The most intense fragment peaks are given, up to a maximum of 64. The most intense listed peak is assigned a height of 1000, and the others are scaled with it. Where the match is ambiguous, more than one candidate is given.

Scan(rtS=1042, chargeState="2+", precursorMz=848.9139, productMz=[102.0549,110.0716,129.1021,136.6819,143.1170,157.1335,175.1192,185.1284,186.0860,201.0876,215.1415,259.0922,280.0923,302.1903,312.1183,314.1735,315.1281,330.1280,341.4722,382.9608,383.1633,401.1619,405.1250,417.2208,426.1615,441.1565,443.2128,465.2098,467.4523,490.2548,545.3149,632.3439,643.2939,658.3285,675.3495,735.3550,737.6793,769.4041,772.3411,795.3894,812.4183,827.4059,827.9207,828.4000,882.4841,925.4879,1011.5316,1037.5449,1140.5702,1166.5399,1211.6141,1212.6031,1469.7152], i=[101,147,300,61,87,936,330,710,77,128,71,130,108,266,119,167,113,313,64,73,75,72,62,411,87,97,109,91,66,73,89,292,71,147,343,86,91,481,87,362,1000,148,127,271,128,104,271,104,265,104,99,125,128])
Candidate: unassigned

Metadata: Biological source: Phaeodactylum tricornutum. Sample details: strain: Pt1 CCMP2561; material: cells; time: 7 days. The protease used was trypsin. Fragmentation by HCD; spectra measured on Q Exactive HF.